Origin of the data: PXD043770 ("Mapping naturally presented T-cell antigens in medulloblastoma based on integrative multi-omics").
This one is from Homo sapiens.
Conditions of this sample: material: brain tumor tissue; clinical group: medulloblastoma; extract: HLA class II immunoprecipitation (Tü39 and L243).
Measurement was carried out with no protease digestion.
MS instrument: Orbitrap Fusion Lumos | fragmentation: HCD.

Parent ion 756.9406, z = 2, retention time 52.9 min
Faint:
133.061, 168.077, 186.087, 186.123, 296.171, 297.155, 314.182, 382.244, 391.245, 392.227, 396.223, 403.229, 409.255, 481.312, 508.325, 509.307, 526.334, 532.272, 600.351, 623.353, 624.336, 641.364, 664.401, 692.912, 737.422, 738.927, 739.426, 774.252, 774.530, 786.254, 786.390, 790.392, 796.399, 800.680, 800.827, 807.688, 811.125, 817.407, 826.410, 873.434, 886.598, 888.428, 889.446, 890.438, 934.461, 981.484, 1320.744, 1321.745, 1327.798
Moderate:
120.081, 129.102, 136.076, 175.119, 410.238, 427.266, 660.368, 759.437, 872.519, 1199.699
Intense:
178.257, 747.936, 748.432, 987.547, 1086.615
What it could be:
1. QGKIVDLVKELDR [confident]
Mods: none
Calculated mass: 1511.8671 Da
Mass error: -0.3 ppm
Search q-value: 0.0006
Protein's organism: Homo sapiens
Measured neutral mass: 1511.867 Da
Order not fixed by the main ion series: L11-D12
Matched peaks:
ion	m/z
b(2)-H2O	168.077
y(1)	175.119
b(2)	186.087
int GK	186.123
b(3)-H2O	296.171
b(3)-NH3	297.155
b(3)	314.182
y(3)	403.229
b(4)-H2O	409.255
b(4)-NH3	410.238
b(4)	427.266
b(5)-H2O	508.325
b(5)-NH3	509.307
b(5)	526.334
y(4)	532.272
y(10)²⁺	600.351
b(6)-H2O	623.353
b(6)-NH3	624.336
b(6)	641.364
y(5)	660.368
y(11)²⁺	664.401
y(12)²⁺	692.912
b(7)-NH3	737.422
precursor-H2O²⁺	747.936
precursor-NH3²⁺	748.432
y(6)	759.437
y(7)	872.519
y(8)	987.547
y(9)	1086.615
y(10)	1199.699
b(12)-H2O	1320.744
b(12)-NH3	1321.745
y(11)	1327.798